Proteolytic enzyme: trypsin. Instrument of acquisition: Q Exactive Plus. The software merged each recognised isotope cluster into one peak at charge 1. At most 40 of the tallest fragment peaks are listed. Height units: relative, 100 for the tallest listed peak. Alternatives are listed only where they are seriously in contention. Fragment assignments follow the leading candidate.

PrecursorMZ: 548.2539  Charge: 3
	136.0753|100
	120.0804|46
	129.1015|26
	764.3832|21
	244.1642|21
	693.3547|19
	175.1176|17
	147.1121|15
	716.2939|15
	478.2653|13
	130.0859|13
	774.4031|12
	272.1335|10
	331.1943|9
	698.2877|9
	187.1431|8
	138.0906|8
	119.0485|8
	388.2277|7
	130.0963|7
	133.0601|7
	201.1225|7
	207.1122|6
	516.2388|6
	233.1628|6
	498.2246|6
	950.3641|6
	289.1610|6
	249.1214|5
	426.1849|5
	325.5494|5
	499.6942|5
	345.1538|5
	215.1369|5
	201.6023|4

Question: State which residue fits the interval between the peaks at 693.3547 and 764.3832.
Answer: The residue matching the gap of 71.0285 is alanine (A), residue mass 71.0371.

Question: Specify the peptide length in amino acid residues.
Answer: 14 residues.

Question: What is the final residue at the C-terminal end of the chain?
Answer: Residue: lysine (K).

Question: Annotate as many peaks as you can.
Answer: Imm-F 120.0804, y1-18 129.1015, y1-17 130.0859, Imm-Y 136.0753, y1 147.1121, y2 244.1642, y3 331.1943, y4 478.2653, y6 693.3547, b6-18 698.2877, b6 716.2939, y7 764.3832

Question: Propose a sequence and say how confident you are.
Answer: YDNHSVYASQFSPK, probability 99%